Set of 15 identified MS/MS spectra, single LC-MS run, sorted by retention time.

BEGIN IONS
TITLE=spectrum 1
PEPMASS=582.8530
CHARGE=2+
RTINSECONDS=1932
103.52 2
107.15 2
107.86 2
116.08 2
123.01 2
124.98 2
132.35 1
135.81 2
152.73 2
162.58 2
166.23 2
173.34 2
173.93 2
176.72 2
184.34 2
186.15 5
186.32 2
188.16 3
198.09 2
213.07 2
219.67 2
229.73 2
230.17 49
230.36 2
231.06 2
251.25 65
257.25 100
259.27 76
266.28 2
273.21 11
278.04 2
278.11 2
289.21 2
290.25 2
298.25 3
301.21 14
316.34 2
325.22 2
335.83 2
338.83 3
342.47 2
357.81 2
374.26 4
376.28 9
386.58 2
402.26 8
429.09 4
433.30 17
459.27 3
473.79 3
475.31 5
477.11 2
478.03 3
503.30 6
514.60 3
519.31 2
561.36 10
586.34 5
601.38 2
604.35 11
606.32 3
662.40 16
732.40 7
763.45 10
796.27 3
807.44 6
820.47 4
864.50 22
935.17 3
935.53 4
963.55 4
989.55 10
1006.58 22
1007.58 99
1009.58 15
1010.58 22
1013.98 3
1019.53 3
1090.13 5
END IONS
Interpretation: [+229.1629]-ATTTQGK[+229.1629]
Confidence: confident, 99%
Could also be: none in contention
Modified residues: a TMT 6/10/11-plex tag on the N-terminus and a TMT 6/10/11-plex tag on K7 | Formula: C44[13C]8H91N11[15N]2O16 | Precursor error: -0.1 ppm | Intensity explained: 27% | Backbone bonds with an ion: 6 of 6
Interpreted peaks: 230.17: whole tag, 273.21: a1, 301.21: b1, 374.26: a2, 376.28: y1, 402.26: b2, 433.30: y2, 475.31: a3, 503.30: b3, 561.36: y3, 586.34: b4-H2O, 604.35: b4, 662.40: y4, 732.40: b5, 763.45: y5, 864.50: y6

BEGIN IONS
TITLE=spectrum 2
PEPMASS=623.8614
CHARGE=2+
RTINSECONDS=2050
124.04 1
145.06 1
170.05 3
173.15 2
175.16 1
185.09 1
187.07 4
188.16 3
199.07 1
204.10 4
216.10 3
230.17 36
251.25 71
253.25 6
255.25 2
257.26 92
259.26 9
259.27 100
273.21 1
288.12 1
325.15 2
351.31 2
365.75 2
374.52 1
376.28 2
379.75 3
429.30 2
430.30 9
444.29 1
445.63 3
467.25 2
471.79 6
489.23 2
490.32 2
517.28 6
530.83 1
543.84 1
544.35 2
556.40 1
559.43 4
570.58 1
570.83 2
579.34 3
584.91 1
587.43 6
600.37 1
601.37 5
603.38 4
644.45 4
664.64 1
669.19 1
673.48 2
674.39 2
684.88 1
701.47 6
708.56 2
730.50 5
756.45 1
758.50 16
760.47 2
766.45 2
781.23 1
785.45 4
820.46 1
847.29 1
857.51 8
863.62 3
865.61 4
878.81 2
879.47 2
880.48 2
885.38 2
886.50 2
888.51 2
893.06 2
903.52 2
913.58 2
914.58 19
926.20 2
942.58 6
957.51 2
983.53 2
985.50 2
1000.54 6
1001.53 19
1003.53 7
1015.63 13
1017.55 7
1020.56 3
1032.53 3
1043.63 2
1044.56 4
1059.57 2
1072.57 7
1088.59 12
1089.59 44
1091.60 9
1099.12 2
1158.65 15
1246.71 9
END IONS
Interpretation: [+229.1629]-K[+229.1629]GGGPSTNA
Confidence: fairly confident, 90%
Could also be: none in contention
Modified residues: a TMT 6/10/11-plex tag on the N-terminus and a TMT 6/10/11-plex tag on K1 | Formula: C47[13C]8H93N13[15N]2O17 | Precursor error: -0.0 ppm | Intensity explained: 22% | Backbone bonds with an ion: 7 of 8
Interpreted peaks: 187.07: y2-NH3, 204.10: y2, 230.17: whole tag, 288.12: y3-NH3, 379.75: b4++, 471.79: b6++, 489.23: y5, 559.43: a1, 570.83: b8-NH3++, 579.34: b8++, 587.43: b1, 644.45: b2, 673.48: a3, 701.47: b3, 730.50: a4, 758.50: b4, 914.58: a6, 942.58: b6, 1015.63: a7, 1043.63: b7, 1246.71: precursor

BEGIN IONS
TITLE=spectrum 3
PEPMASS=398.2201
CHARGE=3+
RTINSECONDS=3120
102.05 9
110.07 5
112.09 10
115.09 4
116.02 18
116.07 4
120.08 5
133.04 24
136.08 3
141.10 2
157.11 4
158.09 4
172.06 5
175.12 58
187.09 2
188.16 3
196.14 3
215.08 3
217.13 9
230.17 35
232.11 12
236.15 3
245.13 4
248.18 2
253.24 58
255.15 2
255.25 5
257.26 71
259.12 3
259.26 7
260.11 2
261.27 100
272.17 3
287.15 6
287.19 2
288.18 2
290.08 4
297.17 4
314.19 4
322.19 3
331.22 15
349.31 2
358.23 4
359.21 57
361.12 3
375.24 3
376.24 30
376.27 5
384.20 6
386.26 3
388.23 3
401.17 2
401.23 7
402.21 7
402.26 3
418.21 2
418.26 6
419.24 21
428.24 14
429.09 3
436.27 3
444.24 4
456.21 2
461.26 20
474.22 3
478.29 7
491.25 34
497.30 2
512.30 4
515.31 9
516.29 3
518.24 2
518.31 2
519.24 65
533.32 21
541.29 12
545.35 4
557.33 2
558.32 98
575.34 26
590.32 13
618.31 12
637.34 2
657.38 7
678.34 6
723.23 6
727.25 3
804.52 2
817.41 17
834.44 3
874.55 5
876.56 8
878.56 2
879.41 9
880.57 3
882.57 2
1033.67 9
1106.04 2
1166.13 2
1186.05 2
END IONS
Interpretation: [+229.1629]-EC[+57.0215]VPFRR
Confidence: confident, 99%
Could also be: none in contention
Modified residues: a TMT 6/10/11-plex tag on the N-terminus and carbamidomethylation on C2 | Formula: C49[13C]4H86N15[15N]O13S | Precursor error: -0.1 ppm | Intensity explained: 47% | Backbone bonds with an ion: 6 of 6 | Organism: Mytilus galloprovincialis
Interpreted peaks: 102.05: immonium E, 112.09: immonium R-NH3, 120.08: immonium F, 133.04: immonium C(cam), 157.11: y1-H2O, 158.09: y1-NH3, 175.12: y1, 230.17: whole tag, 288.18: y4++, 314.19: y2-NH3, 331.22: y2, 359.21: b1, 401.23: int(PFR), 461.26: y3-NH3, 478.29: y3, 491.25: a2, 519.24: b2, 557.33: y4-H2O, 558.32: y4-NH3, 575.34: y4, 590.32: a3, 618.31: b3, 657.38: y5-NH3, 817.41: y6-NH3, 834.44: y6

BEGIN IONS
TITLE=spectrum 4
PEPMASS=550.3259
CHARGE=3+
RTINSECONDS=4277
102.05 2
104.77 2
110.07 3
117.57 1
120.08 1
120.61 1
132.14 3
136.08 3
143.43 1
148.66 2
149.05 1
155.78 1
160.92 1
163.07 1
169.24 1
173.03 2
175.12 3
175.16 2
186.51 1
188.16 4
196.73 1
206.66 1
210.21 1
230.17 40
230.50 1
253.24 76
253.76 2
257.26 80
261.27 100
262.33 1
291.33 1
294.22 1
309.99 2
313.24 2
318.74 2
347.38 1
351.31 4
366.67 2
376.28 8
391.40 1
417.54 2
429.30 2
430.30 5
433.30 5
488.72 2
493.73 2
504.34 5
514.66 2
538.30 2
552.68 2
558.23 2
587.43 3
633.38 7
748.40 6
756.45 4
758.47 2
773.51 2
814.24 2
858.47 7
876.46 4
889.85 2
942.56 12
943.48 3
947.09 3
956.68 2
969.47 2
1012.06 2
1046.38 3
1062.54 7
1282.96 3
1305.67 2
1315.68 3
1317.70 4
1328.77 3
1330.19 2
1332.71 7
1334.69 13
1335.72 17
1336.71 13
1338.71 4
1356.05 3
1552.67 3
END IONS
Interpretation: [+229.1629]-K[+229.1629]WQDEAGK[+229.1629]
Confidence: fairly confident, 90%
Could also be: none in contention
Modified residues: a TMT 6/10/11-plex tag on the N-terminus, a TMT 6/10/11-plex tag on K1 and a TMT 6/10/11-plex tag on K8 | Formula: C66[13C]12H124N15[15N]3O20 | Precursor error: +0.4 ppm | Intensity explained: 16% | Backbone bonds with an ion: 7 of 7 | Organism: Mytilus galloprovincialis
Interpreted peaks: 102.05: immonium E, 230.17: whole tag, 294.22: b1++, 376.28: y1, 433.30: y2, 504.34: y3, 587.43: b1, 633.38: y4, 748.40: y5, 773.51: b2, 876.46: y6, 1062.54: y7

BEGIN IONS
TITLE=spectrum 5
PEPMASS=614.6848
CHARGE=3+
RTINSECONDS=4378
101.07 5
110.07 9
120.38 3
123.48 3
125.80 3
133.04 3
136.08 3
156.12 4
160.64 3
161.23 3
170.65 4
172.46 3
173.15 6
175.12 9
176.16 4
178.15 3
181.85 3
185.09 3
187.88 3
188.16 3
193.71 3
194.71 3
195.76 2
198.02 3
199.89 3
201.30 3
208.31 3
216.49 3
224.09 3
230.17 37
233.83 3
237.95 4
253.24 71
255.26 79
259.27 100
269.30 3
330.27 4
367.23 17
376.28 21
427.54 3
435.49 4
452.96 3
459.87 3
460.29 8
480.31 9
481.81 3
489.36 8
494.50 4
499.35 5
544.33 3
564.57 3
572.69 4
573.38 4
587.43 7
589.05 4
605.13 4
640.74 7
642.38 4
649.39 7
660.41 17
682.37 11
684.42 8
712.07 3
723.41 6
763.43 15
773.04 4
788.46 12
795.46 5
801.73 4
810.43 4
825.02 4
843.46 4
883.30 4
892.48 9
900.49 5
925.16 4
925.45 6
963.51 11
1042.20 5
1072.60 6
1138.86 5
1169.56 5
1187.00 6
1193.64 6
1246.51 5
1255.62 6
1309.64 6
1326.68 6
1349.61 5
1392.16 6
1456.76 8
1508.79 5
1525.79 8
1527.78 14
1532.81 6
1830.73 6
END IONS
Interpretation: [+229.1629]-K[+229.1629]YEAENC[+57.0215]IK[+229.1629]
Confidence: fairly confident, 90%
Could also be: none in contention
Modified residues: a TMT 6/10/11-plex tag on the N-terminus, a TMT 6/10/11-plex tag on K1, carbamidomethylation on C7 and a TMT 6/10/11-plex tag on K9 | Formula: C73[13C]12H139N16[15N]3O23S | Precursor error: +0.0 ppm | Intensity explained: 16% | Backbone bonds with an ion: 7 of 8 | Organism: Mytilus galloprovincialis
Interpreted peaks: 133.04: immonium C(cam), 136.08: immonium Y, 230.17: whole tag, 376.28: y1, 489.36: y2, 587.43: b1, 649.39: y3, 763.43: y4, 892.48: y5, 963.51: y6, 1255.62: y8

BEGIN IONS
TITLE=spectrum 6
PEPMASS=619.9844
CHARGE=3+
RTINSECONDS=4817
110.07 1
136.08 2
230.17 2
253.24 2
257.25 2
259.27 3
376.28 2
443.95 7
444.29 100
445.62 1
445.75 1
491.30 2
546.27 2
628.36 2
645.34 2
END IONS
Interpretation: [+229.1629]-DNSVYSTSFHDK[+229.1629]
Confidence: fairly confident, 90%
Could also be: none in contention
Modified residues: a TMT 6/10/11-plex tag on the N-terminus and a TMT 6/10/11-plex tag on K12 | Formula: C76[13C]8H126N18[15N]2O27 | Precursor error: +0.2 ppm | Intensity explained: 11% | Backbone bonds with an ion: 5 of 11
Interpreted peaks: 110.07: immonium H, 136.08: immonium Y, 230.17: whole tag, 376.28: y1, 491.30: y2, 546.27: b3, 628.36: y3, 645.34: b4

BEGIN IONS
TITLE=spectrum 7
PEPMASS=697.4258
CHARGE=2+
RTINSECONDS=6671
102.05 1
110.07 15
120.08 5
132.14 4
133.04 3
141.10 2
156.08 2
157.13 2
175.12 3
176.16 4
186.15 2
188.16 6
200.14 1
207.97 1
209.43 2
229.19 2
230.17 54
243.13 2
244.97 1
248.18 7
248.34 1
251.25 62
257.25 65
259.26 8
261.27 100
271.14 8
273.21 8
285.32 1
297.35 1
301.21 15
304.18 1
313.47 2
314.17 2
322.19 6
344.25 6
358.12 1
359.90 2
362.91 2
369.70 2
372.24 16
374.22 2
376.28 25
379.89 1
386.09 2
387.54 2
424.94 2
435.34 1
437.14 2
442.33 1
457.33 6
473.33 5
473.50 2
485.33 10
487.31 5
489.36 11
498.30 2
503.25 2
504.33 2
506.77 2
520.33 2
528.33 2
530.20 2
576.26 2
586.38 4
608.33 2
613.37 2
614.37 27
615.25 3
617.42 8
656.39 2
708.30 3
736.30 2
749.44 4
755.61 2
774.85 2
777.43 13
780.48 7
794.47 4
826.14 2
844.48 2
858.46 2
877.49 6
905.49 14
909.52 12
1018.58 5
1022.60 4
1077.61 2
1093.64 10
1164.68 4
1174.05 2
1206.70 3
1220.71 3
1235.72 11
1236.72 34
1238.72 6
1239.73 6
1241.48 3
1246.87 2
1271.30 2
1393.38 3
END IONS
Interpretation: [+229.1629]-AAIEYQLK[+229.1629]
Confidence: confident, 99%
Could also be: none in contention
Modified residues: a TMT 6/10/11-plex tag on the N-terminus and a TMT 6/10/11-plex tag on K8 | Formula: C59[13C]8H110N12[15N]2O17 | Precursor error: -0.9 ppm | Intensity explained: 36% | Backbone bonds with an ion: 7 of 7 | Organism: Mytilus galloprovincialis
Interpreted peaks: 102.05: immonium E, 230.17: whole tag, 273.21: a1, 301.21: b1, 314.17: int(AIE), 344.25: a2, 372.24: b2, 376.28: y1, 457.33: a3, 485.33: b3, 489.36: y2, 586.38: a4, 614.37: b4, 617.42: y3, 749.44: a5, 777.43: b5, 780.48: y4, 877.49: a6, 905.49: b6, 909.52: y5, 1018.58: b7, 1022.60: y6, 1093.64: y7

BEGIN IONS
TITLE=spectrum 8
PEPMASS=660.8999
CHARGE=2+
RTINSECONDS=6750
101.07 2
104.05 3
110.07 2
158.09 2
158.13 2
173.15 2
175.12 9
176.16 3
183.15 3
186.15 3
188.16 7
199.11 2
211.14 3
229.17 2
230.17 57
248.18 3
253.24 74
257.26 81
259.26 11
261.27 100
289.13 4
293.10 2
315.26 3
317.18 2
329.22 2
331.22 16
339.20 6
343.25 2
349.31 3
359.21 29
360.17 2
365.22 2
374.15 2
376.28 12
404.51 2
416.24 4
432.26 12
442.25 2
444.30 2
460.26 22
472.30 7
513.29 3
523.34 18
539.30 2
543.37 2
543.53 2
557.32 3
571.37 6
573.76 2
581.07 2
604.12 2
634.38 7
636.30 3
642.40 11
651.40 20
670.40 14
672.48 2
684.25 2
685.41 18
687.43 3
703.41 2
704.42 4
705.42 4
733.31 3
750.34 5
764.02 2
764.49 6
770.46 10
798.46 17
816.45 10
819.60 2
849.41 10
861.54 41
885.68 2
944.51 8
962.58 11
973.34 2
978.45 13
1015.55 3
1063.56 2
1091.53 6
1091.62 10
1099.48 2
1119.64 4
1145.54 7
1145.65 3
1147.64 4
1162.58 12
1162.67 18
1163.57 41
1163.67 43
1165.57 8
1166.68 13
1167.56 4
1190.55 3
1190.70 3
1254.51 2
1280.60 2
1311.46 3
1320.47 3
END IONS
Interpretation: [+229.1629]-ETPLQFK[+229.1629]
Confidence: confident, 99%
Could also be: none in contention
Modified residues: a TMT 6/10/11-plex tag on the N-terminus and a TMT 6/10/11-plex tag on K7 | Formula: C56[13C]8H103N11[15N]2O16 | Precursor error: -0.2 ppm | Intensity explained: 33% | Backbone bonds with an ion: 6 of 6 | Organism: Mytilus galloprovincialis
Interpreted peaks: 101.07: immonium Q, 230.17: whole tag, 331.22: a1, 339.20: int(PLQ), 359.21: b1, 376.28: y1, 432.26: a2, 442.25: b2-H2O, 460.26: b2, 523.34: y2, 539.30: b3-H2O, 557.32: b3, 634.38: y3-NH3, 642.40: a4, 651.40: y3, 670.40: b4, 764.49: y4, 770.46: a5, 798.46: b5, 861.54: y5, 962.58: y6
Likely co-fragmented peptide: [+229.1629]-LEVNMQAMR (2+), giving 175.12: y1, 472.30: b2, 571.37: b3, 636.30: y5, 685.41: b4, 750.34: y6, 816.45: b5, 849.41: y7, 944.51: b6, 978.45: y8, 1015.55: b7

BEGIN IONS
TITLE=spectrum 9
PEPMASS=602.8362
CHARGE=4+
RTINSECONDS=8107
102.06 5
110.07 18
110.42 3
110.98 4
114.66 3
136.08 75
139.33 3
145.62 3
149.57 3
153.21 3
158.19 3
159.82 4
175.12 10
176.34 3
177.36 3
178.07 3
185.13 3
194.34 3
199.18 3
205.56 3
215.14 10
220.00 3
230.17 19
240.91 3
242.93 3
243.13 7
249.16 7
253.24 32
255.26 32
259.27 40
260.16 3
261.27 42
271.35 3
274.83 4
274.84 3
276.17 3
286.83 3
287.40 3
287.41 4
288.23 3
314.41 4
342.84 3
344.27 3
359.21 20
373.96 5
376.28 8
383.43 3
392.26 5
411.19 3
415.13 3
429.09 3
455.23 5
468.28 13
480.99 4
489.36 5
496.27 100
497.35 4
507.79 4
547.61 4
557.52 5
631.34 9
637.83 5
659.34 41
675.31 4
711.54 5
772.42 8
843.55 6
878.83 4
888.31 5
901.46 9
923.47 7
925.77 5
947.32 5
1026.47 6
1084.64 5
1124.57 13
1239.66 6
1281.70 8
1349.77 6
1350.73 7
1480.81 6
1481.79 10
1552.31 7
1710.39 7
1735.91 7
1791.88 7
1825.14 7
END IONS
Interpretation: [+229.1629]-EHYIELLGYDK[+229.1629]TELAR
Confidence: fairly confident, 90%
Could also be: none in contention
Modified residues: a TMT 6/10/11-plex tag on the N-terminus and a TMT 6/10/11-plex tag on K11 | Formula: C104[13C]8H176N24[15N]2O32 | Precursor error: +0.2 ppm | Intensity explained: 42% | Backbone bonds with an ion: 7 of 15 | Organism: Mytilus galloprovincialis
Interpreted peaks: 102.06: immonium E, 110.07: immonium H, 136.08: immonium Y, 175.12: y1, 230.17: whole tag, 359.21: b1, 468.28: a2, 496.27: b2, 631.34: a3, 659.34: b3, 772.42: b4, 901.46: b5, 1281.70: y9

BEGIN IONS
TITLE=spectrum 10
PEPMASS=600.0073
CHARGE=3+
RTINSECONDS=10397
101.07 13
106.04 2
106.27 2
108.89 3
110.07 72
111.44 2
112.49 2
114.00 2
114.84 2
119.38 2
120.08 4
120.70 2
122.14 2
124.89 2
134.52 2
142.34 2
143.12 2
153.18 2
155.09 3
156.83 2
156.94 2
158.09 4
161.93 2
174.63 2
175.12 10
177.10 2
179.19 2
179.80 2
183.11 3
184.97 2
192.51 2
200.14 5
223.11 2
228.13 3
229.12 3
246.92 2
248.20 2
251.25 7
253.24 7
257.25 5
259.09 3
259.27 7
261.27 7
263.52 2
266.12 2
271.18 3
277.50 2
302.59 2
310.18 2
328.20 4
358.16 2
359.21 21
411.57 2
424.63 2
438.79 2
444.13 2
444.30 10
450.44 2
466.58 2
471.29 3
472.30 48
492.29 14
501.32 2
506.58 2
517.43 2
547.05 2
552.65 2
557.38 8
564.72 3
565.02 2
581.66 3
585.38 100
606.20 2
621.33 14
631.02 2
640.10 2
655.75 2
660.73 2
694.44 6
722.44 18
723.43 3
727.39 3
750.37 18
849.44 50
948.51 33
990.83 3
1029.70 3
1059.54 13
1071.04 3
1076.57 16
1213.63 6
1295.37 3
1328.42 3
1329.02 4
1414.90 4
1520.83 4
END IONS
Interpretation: [+229.1629]-ELIHQVVEEFGIR
Confidence: confident, 99%
Could also be: none in contention
Modified residues: a TMT 6/10/11-plex tag on the N-terminus | Formula: C79[13C]4H133N20[15N]O23 | Precursor error: +0.7 ppm | Intensity explained: 75% | Backbone bonds with an ion: 11 of 12 | Organism: Mytilus galloprovincialis
Interpreted peaks: 101.07: immonium Q, 110.07: immonium H, 120.08: immonium F, 158.09: y1-NH3, 175.12: y1, 200.14: int(QV-CO), 228.13: int(QV), 229.12: int(VE), 259.09: int(EE), 266.12: int(HQ), 271.18: y2-NH3, 328.20: y3-NH3, 358.16: int(VEE), 359.21: b1, 444.30: a2, 472.30: b2, 492.29: y4, 557.38: a3, 585.38: b3, 621.33: y5, 694.44: a4, 722.44: b4, 727.39: b10++, 750.37: y6, 849.44: y7, 948.51: y8, 1059.54: y9-NH3, 1076.57: y9, 1213.63: y10

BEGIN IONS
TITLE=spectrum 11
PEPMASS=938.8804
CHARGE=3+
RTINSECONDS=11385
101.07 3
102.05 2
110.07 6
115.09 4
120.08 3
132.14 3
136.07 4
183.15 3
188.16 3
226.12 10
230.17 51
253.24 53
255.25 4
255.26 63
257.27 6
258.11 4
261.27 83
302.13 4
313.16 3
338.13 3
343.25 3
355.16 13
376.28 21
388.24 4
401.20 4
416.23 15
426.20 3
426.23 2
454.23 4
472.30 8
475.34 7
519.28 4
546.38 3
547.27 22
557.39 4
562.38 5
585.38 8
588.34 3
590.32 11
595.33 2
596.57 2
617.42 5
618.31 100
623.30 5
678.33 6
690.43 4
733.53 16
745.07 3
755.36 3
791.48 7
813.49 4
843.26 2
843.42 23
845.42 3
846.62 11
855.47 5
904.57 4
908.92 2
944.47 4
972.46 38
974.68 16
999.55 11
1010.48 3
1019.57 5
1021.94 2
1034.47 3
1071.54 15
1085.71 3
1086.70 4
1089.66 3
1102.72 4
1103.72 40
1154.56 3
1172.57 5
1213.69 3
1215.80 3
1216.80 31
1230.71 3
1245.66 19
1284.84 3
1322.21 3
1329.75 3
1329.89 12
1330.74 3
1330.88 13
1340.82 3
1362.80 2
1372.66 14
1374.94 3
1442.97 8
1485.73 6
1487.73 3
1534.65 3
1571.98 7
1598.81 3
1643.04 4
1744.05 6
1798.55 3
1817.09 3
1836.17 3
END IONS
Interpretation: [+229.1629]-GEMAPQEVTAELLIEQIK[+229.1629]K[+229.1629]
Confidence: confident, 99%
Could also be: none in contention
Modified residues: a TMT 6/10/11-plex tag on the N-terminus, a TMT 6/10/11-plex tag on K18 and a TMT 6/10/11-plex tag on K19 | Formula: C117[13C]12H219N26[15N]3O37S | Precursor error: +0.5 ppm | Intensity explained: 54% | Backbone bonds with an ion: 15 of 18 | Organism: Mytilus galloprovincialis
Interpreted peaks: 101.07: immonium Q, 102.05: immonium E, 226.12: int(PQ), 230.17: whole tag, 258.11: int(QE), 302.13: int(TAE), 355.16: int(PQE), 376.28: y1, 388.24: a2, 401.20: int(EVTA), 416.23: b2, 426.20: int(APQE), 454.23: int(PQEV), 519.28: a3, 547.27: b3, 590.32: a4, 618.31: b4, 733.53: y2, 843.42: b6, 846.62: y3, 944.47: a7, 972.46: b7, 974.68: y4, 1071.54: b8, 1085.71: y5-H2O, 1086.70: y5-NH3, 1103.72: y5, 1154.56: b9-H2O, 1172.57: b9, 1216.80: y6, 1329.89: y7, 1372.66: b11, 1442.97: y8, 1485.73: b12, 1598.81: b13, 1643.04: y10

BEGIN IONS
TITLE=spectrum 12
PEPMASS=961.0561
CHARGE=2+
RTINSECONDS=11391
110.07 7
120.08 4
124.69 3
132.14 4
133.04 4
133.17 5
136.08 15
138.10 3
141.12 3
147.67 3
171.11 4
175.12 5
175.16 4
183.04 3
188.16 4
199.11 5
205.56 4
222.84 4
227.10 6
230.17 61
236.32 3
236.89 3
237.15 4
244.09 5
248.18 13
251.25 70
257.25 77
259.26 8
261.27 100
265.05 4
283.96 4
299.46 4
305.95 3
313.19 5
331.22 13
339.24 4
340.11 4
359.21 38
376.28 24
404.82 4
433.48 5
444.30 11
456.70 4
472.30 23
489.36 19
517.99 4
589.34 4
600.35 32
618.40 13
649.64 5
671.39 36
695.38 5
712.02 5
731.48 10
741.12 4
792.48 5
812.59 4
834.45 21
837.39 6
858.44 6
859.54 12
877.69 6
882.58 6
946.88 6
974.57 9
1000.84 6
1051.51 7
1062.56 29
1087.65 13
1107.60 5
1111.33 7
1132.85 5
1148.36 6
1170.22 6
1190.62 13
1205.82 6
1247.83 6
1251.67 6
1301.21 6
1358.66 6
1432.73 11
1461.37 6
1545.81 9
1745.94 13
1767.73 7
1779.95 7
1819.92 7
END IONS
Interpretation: [+229.1629]-EIQAYLDQLELK[+229.1629]
Confidence: confident, 99%
Could also be: none in contention
Modified residues: a TMT 6/10/11-plex tag on the N-terminus and a TMT 6/10/11-plex tag on K12 | Formula: C82[13C]8H147N17[15N]2O26 | Precursor error: +0.1 ppm | Intensity explained: 42% | Backbone bonds with an ion: 11 of 11
Interpreted peaks: 136.08: immonium Y, 230.17: whole tag, 313.19: int(IQA), 331.22: a1, 359.21: b1, 376.28: y1, 444.30: a2, 472.30: b2, 489.36: y2, 600.35: b3, 618.40: y3, 671.39: b4, 731.48: y4, 834.45: b5, 859.54: y5, 974.57: y6, 1062.56: b7, 1087.65: y7, 1190.62: b8, 1432.73: b10, 1545.81: b11

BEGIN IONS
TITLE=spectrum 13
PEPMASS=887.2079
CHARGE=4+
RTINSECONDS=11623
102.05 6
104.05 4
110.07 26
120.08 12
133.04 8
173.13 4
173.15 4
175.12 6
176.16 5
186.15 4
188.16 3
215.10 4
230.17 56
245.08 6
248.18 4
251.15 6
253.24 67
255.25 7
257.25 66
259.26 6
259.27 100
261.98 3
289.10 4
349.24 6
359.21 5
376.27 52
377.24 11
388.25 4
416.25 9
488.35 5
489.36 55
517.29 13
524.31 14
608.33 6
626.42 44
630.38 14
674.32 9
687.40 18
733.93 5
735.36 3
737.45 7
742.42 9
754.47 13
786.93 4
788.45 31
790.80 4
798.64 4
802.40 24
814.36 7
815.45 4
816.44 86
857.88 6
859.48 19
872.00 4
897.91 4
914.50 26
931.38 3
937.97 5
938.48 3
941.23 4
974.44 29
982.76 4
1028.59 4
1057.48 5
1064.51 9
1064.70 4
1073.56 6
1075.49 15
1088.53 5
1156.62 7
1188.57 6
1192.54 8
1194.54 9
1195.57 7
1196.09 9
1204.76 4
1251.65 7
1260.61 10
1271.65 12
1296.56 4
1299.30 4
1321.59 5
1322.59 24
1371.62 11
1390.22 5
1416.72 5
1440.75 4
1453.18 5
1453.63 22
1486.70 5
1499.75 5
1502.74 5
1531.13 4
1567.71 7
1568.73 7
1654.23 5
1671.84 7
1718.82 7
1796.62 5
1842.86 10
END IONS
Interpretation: [+229.1629]-FFYDGDTLK[+229.1629]DVDAETVDELC[+57.0215]QHLK[+229.1629]
Confidence: confident, 99%
Could also be: none in contention
Modified residues: a TMT 6/10/11-plex tag on the N-terminus, a TMT 6/10/11-plex tag on K9, carbamidomethylation on C20 and a TMT 6/10/11-plex tag on K24 | Formula: C150[13C]12H248N33[15N]3O50S | Precursor error: +0.6 ppm | Intensity explained: 37% | Backbone bonds with an ion: 15 of 23 | Organism: Mytilus galloprovincialis
Interpreted peaks: 102.05: immonium E, 110.07: immonium H, 120.08: immonium F, 133.04: immonium C(cam), 230.17: whole tag, 349.24: a1, 376.27: y1, 377.24: b1, 489.36: y2, 524.31: b2, 626.42: y3, 737.45: y4-NH3, 754.47: y4, 802.40: b4, 914.50: y5, 937.97: b12++, 974.44: b6, 1057.48: b7-H2O, 1075.49: b7, 1088.53: b15++, 1156.62: y7, 1188.57: b8, 1195.57: b17++, 1271.65: y8, 1502.74: y22-H2O++, 1671.84: y12

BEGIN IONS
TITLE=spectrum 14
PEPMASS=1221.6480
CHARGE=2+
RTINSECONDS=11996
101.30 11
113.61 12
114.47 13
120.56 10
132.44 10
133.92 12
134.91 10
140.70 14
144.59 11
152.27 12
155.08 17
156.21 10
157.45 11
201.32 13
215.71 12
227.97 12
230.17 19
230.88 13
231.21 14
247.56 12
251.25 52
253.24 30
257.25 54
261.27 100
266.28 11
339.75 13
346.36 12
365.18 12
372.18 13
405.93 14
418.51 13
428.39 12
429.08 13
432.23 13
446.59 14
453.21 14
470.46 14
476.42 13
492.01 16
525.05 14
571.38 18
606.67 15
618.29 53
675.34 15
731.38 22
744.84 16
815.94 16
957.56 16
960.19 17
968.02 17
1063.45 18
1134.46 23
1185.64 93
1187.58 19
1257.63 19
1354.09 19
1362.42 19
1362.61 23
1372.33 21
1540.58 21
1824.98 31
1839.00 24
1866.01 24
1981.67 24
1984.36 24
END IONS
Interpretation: [+229.1629]-SDADIQALVDNNPQMISLLR
Confidence: fairly confident, 90%
Could also be: none in contention
Modified residues: a TMT 6/10/11-plex tag on the N-terminus | Formula: C101[13C]4H177N28[15N]O35S | Precursor error: +1.1 ppm | Intensity explained: 21% | Backbone bonds with an ion: 5 of 19 | Organism: Mytilus galloprovincialis
Interpreted peaks: 230.17: whole tag, 432.23: b2, 618.29: b4, 731.38: b5, 957.56: y8, 1185.64: y10, 1257.63: b10, 1824.98: y16

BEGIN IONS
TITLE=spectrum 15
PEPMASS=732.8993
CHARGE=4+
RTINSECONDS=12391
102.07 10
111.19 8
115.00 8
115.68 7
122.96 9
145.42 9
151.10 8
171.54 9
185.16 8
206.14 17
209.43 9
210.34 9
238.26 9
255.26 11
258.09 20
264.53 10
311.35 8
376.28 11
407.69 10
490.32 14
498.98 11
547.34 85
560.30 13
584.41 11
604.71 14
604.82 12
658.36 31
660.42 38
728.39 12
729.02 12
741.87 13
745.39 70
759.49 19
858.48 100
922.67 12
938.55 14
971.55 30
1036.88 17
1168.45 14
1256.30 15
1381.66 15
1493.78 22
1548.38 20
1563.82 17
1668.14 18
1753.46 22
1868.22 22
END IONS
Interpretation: [+229.1629]-AELDSLLTDEQVANAPC[+57.0215]LVLGNK[+229.1629]
Confidence: fairly confident, 90%
Could also be: none in contention
Modified residues: a TMT 6/10/11-plex tag on the N-terminus, carbamidomethylation on C17 and a TMT 6/10/11-plex tag on K23 | Formula: C121[13C]8H216N30[15N]2O42S | Precursor error: +0.0 ppm | Intensity explained: 49% | Backbone bonds with an ion: 9 of 22
Interpreted peaks: 258.09: int(PC[+57.0215]), 376.28: y1, 490.32: y2, 547.34: y3, 658.36: b4, 660.42: y4, 728.39: precursor-H2O++++, 745.39: b5, 759.49: y5, 858.48: b6, 971.55: b7

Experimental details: Taxon: Mytilus galloprovincialis. Sample details: run type: fraction series; material: gills; mixed conditions: control, solvent control (acetone) and TDCPP 10 µg/L at 7 and 28 days; extract: high pH reversed-phase peptide fraction; fraction: fraction 5. The peptides come from proteins digested with trypsin. The measurements were made on LTQ Orbitrap Elite.